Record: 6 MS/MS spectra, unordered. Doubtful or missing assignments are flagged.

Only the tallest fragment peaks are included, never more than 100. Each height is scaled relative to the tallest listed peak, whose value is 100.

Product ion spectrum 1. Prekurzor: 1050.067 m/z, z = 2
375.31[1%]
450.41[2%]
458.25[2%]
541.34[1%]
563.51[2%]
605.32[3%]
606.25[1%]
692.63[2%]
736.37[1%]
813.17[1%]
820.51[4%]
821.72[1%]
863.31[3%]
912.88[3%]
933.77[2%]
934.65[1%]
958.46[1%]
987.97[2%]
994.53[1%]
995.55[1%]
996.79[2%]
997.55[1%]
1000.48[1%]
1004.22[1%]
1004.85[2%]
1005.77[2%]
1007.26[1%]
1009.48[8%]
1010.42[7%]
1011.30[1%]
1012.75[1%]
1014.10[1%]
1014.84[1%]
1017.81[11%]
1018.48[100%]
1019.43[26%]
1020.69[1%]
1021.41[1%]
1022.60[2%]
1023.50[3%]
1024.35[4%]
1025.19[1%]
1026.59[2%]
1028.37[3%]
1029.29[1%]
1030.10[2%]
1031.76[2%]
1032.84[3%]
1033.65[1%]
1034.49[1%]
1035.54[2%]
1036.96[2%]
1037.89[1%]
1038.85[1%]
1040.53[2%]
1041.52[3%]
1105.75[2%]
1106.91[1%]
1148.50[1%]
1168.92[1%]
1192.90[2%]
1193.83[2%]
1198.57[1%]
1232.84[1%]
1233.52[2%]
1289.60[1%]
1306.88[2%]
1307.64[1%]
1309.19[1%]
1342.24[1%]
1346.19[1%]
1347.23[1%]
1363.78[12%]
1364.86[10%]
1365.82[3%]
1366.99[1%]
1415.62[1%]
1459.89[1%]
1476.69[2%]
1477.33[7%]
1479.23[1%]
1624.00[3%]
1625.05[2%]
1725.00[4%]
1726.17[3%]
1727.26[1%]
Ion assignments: b4-H2O+ 458.25, b5-H2O+ 605.32, b5-H2O+ iso1 606.25, y6+ 820.51, y15++ 863.31, y16++ 912.88, y7+ 933.77, y7+ iso1 934.65, y9+ 1105.75, y9+ iso1 1106.91, y11+ 1306.88, y12+ 1363.78, y12+ iso1 1364.86, y14+ 1624.00, y14+ iso1 1625.05, y15+ 1725.00, y15+ iso1 1726.17
Top candidate: (+57.02)-M(+15.99)AVTFIGNSTAIQELFKR (70%); or something else (30%)

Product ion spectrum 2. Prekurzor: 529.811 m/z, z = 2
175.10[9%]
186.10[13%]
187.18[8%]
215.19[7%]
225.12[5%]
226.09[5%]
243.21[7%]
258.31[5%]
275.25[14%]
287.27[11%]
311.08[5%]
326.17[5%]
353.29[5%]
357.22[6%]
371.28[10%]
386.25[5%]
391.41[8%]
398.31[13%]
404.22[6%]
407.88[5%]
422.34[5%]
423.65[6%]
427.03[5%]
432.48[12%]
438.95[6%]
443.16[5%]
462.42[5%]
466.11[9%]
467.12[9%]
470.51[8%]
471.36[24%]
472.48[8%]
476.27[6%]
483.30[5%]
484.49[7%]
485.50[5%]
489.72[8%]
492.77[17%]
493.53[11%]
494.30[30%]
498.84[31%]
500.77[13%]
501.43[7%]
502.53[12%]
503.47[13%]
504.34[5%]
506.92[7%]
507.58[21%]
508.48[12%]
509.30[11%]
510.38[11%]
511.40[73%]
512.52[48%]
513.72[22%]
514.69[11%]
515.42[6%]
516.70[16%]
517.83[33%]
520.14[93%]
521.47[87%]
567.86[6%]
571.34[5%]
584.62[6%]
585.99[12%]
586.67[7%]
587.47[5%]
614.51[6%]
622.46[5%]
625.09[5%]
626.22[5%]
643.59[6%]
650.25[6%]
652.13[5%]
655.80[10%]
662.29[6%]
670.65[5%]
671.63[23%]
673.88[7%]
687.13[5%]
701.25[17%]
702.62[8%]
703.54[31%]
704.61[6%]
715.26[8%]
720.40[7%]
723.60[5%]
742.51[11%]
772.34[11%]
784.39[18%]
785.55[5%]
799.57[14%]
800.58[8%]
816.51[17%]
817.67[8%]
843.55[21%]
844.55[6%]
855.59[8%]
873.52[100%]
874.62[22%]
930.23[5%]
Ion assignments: none
Top candidate: no confident match

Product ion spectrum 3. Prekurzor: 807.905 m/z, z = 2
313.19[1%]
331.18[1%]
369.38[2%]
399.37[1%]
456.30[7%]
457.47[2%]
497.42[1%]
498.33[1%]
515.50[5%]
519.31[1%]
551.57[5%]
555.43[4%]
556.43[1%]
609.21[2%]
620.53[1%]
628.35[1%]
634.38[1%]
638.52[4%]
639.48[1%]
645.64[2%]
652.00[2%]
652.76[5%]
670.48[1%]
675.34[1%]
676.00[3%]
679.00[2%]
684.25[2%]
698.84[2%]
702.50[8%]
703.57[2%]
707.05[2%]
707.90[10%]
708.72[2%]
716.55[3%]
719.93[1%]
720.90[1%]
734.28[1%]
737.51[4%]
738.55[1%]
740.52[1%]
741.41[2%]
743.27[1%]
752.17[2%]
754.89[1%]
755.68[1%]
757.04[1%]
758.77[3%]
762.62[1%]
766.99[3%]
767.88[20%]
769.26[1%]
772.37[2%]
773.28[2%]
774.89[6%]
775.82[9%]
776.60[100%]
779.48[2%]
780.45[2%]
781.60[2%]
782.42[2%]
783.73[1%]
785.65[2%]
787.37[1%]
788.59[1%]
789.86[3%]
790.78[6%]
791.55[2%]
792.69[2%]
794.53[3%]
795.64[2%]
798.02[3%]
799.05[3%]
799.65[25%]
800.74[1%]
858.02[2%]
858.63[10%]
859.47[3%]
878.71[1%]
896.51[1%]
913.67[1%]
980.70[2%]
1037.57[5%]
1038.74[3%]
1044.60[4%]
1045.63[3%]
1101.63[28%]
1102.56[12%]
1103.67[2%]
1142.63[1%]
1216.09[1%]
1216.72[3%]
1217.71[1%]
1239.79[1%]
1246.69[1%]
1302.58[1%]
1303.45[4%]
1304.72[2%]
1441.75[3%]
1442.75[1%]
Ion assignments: none
Top candidate: unidentified

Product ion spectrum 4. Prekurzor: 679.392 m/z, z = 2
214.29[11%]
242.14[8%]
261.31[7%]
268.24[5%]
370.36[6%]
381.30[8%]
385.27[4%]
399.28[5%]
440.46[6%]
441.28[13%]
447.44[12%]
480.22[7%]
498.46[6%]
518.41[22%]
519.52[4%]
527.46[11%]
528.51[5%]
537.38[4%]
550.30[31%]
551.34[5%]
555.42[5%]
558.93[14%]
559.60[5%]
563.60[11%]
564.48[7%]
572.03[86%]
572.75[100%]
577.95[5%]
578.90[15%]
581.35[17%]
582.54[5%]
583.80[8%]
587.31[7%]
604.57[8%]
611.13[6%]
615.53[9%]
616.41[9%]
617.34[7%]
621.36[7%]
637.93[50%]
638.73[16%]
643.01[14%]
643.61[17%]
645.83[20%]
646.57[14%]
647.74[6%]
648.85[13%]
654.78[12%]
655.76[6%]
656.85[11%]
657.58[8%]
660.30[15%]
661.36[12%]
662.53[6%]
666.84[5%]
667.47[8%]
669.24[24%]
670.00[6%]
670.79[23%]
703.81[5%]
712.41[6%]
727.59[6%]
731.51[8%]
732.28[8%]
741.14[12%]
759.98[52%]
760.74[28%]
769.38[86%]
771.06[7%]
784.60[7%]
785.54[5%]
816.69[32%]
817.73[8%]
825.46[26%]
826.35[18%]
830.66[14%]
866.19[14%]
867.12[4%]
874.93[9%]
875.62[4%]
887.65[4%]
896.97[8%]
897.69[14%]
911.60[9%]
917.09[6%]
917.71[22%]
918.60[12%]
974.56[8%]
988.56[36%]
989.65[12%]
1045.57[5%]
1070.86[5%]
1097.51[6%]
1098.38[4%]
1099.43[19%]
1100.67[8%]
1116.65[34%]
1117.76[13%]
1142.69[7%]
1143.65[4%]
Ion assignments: a2+ 214.29, b2+ 242.14, y3+ 261.31, b3+ 370.36, b4+ 441.28, y4+ 447.44, y5+ 518.41, y5+ iso1 519.52, y11++ 558.93, b6-H2O+ 581.35, b6-H2O+ iso1 582.54, y12++ 615.53, y6+ 646.57, y6+ iso1 647.74, b7+ 712.41, y8+ 830.66, b9+ 911.60, y9+ 917.71, y9+ iso1 918.60, y10+ 988.56, y10+ iso1 989.65, y11+ 1116.65, y11+ iso1 1117.76
Top candidate: (+57.02)-ALQASALKAWGGK (65%); or something else (35%)

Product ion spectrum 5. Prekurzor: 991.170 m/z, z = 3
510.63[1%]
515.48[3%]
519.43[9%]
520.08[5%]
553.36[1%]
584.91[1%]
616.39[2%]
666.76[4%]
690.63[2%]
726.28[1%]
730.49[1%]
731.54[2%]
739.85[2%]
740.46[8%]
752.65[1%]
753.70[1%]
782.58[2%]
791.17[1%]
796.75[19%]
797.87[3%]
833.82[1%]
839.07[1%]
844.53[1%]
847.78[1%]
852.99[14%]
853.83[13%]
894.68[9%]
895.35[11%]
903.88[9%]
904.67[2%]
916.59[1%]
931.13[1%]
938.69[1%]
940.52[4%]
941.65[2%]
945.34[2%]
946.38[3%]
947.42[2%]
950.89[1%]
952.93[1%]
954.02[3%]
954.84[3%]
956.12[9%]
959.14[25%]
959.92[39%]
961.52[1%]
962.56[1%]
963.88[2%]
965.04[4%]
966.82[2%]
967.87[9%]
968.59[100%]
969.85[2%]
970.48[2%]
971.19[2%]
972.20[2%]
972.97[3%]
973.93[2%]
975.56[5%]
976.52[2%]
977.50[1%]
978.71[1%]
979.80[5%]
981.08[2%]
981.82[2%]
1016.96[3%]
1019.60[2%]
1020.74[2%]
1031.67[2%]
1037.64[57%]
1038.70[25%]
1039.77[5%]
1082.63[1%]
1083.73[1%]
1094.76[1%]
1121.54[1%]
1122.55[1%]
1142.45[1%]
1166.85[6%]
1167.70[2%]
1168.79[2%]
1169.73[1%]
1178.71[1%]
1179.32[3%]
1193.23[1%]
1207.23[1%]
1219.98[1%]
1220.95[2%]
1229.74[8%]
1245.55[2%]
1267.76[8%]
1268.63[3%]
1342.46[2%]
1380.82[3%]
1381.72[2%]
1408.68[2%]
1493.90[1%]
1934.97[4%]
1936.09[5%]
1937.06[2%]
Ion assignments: y4+ 515.48, y9++ 519.43, b12++ 796.75, b13++ 852.99, b14-H2O++ 894.68, b22+++ or b14-NH3++ 895.35, b14++ 903.88, y8+ 940.52, y8+ iso1 941.65, b15-H2O++ 959.14, b15++ 967.87, b8+ 1031.67, y9+ 1037.64, y9+ iso1 1038.70, y11+ 1267.76, y11+ iso1 1268.63, y12+ 1380.82, y12+ iso1 1381.72, y13+ 1493.90, b15+ 1934.97, b15+ iso1 1936.09
Top candidate: (+57.02)-YLRAEPEDHYFLLTEPPLNTPENR (55%); or YLRAE(+57.02)PEDHYFLLTEPPLNTPENR (5%); or YLRAEPE(+57.02)DHYFLLTEPPLNTPENR (5%); or something else (35%)
Localization is not certain.

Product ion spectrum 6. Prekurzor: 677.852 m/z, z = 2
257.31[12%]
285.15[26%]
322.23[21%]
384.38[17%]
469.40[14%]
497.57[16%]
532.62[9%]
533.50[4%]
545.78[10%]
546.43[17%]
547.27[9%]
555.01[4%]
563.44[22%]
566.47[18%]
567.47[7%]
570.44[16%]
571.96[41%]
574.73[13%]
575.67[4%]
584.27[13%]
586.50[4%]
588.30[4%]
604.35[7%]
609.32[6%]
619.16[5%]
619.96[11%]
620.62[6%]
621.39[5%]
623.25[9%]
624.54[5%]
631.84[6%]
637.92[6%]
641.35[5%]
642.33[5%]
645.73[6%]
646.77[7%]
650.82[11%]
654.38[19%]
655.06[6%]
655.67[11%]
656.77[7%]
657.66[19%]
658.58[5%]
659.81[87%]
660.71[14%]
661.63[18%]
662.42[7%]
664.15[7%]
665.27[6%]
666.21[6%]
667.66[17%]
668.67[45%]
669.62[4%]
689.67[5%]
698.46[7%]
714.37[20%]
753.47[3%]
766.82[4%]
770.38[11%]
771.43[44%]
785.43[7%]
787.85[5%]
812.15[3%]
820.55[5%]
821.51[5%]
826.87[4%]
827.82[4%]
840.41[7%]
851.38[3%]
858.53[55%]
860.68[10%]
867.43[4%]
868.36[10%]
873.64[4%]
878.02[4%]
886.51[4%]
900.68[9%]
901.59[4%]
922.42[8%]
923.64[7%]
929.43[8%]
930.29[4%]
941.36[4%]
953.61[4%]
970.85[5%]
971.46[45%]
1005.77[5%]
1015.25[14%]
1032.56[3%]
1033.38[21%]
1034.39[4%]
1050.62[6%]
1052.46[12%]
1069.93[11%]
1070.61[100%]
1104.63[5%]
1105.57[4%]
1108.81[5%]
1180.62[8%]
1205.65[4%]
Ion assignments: a2+ 257.31, b2+ 285.15, y2+ 322.23, b3+ 384.38, y3+ or a4+ 469.40, b4+ 497.57, b5-H2O+ 566.47, y4+ 570.44, b5+ 584.27, b6+ 641.35, precursor-H2O++ 668.67, b7+ 698.46, y6+ 714.37, y7-H2O+ 753.47, y7+ 771.43, b8+ 785.43, y8-H2O+ 840.41, y8+ 858.53, b9+ 886.51, y9-H2O+ 953.61, y9+ 971.46, b10+ 1033.38, b10+ iso1 1034.39, y10+ 1070.61, b11+ 1180.62
Top candidate: (+57.02)-NIVLSGGSTM(+15.99)FR (75%); or something else (25%)

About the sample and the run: The sample analysed here came from Mus musculus. Proteolysis was carried out with trypsin. Recorded on LTQ Orbitrap. MS2 resolution: low (0.5 m/z tolerance).